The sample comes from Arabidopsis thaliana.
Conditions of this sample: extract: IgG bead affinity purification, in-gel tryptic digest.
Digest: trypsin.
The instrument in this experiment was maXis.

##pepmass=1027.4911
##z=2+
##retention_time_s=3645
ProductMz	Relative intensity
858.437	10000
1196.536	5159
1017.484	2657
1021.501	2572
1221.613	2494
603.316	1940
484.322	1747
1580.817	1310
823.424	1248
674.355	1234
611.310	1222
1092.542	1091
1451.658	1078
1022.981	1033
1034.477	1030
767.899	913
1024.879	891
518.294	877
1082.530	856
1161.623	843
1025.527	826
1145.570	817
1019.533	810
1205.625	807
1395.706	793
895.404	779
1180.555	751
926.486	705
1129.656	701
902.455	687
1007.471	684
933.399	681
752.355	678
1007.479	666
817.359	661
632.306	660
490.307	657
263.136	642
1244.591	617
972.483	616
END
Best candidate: VSAC[Trioxidation]GVFHIAYPSAPDMLK, probability 35%; other, probability 65%
Marked peaks:
858.437	y8
1196.536	b11
1021.501	y9
603.316	y5
823.424	y15 2+
674.355	y6
1092.542	y10
1451.658	b14
1205.625	y11